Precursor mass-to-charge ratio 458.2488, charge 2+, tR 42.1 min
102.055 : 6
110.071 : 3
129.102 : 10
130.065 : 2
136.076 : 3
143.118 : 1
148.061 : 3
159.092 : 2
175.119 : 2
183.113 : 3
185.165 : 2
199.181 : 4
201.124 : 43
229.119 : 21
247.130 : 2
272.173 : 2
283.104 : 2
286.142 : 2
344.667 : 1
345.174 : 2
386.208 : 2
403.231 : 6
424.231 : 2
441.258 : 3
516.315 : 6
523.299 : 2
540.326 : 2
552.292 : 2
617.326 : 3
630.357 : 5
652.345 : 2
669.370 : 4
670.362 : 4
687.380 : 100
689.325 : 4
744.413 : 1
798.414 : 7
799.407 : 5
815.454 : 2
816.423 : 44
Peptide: VEGNLRVE
How sure: high, 99%
Modified residues: none | Share of listed intensity explained: 80% | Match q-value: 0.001 | Protein match: Cellular tumor antigen p53 (TP53, P04637) | Location: 197-204 | Measured neutral mass: 914.483 Da | Cleavage: one end was not made by the enzyme
Assigned peaks: 148.06 y(1) +E; 247.13 y(2) +V; 403.23 y(3) +R; 516.32 y(4) +L; 630.36 y(5) +N; 687.38 y(6) +G; 816.42 y(7) +E; 229.12 b(2) +VE; 286.14 b(3) +G; 669.37 b(6) +NLR; 386.21 y(3)-NH3; 798.41 y(7)-H2O; 652.35 b(6)-NH3; 201.12 a(2); 441.26 internal-GNLR; 102.06 imm(E)

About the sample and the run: Material from Homo sapiens was analysed. Recorded for this sample: material: recombinant acetylated p53 with Sirt1; genotype: p53 wild type (tetrameric), acetylated by p300; treatment: Sirt1 deacetylation with NAD+; time: 0 min after Sirt1 addition; extract: ArgC digest. Fragmentation | HCD.